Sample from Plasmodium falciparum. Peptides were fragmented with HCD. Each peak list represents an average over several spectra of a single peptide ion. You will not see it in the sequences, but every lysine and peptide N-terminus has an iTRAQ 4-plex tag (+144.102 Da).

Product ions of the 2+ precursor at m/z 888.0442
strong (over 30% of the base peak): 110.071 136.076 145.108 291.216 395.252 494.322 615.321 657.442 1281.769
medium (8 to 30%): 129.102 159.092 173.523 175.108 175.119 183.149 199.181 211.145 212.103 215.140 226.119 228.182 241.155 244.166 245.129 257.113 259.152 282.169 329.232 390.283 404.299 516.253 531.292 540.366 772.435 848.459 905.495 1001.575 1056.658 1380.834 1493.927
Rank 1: HLVPGAPFLLQALVR (confidence 90%)
Molecular formula: C82[13C]3H139N22[15N]O18 | Bond coverage: 5 of 14 | Order not shown by the fragments: P4-A6, P7-V14
Peak annotations: 1281.769 is y12; 395.252 is b2; 110.071 is H immonium; 494.322 is b3; 145.108 is cleaved tag; 282.169 is b1; 175.119 is y1; 1380.834 is y13; 1056.658 is y9; 226.119 is internal-PGA; 1493.927 is y14